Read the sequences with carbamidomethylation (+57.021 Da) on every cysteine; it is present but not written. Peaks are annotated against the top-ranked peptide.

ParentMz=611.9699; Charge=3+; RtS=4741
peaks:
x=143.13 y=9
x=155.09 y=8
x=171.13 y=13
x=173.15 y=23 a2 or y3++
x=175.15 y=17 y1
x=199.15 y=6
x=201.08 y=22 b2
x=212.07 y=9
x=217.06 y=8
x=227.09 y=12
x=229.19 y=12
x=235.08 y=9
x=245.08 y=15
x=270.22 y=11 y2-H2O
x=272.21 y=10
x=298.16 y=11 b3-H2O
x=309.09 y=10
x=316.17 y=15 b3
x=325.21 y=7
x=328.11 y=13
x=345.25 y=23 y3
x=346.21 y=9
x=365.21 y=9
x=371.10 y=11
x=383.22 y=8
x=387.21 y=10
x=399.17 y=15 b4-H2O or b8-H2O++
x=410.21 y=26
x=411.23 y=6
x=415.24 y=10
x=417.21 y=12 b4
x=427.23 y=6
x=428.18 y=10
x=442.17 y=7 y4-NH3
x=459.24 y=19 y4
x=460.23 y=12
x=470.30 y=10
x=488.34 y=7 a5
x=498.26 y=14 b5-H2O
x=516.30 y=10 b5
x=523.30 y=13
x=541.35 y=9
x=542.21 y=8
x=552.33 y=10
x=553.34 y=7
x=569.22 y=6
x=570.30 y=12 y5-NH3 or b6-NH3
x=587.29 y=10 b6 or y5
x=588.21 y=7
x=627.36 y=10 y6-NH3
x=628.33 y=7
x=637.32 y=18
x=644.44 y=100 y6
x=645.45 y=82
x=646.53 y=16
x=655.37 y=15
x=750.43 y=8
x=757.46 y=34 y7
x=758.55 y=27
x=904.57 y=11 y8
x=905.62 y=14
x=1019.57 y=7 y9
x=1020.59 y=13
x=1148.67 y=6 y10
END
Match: AEDTVAVEDFLGQNGLR
Confidence: very strong, 99%
Theoretical neutral mass: 1832.8905 Da; Precursor error: -1.4 ppm; Bonds covered: 12 of 16; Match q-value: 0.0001; Residues whose order the peaks leave open: A1-E2, A6-V7, G12-Q13, G15-L16

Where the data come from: The peptides result from digestion with trypsin. Precursor fragmentation: HCD. MS2 resolution: low (0.5 m/z tolerance).